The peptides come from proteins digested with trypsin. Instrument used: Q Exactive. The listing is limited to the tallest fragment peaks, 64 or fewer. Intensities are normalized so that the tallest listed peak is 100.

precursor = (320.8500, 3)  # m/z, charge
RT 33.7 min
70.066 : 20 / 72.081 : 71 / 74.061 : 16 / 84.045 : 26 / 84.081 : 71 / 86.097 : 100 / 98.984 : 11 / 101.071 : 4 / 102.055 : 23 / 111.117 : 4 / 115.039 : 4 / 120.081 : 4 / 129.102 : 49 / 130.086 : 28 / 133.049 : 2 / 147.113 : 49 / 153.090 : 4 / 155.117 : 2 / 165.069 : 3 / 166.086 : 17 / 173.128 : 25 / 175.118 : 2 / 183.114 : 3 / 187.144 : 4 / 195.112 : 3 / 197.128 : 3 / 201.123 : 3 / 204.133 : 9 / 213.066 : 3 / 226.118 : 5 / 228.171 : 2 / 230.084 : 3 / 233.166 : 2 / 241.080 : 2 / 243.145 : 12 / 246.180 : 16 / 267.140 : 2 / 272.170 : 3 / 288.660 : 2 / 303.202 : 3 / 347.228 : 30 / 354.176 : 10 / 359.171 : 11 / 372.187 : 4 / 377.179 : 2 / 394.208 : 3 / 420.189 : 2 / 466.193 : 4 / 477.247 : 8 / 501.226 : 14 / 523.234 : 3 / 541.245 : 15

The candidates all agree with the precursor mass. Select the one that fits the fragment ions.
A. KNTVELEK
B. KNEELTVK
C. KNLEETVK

B.

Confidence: 0.99
Fragment matches:
Imm-V	72.08
y1^2	74.06
Imm-E-H2O	84.05
Imm-K-NH3	84.08
Imm-L/I	86.10
Imm-E	102.06
y1-H2O	129.10
y1-NH3	130.09
y1	147.11
internal TV-CO	173.13
internal TV-H2O	183.11
internal TV	201.12
b2-NH3	226.12
y2-H2O	228.17
b2	243.15
y2	246.18
y3	347.23
b3-H2O	354.18
b3	372.19
b4	501.23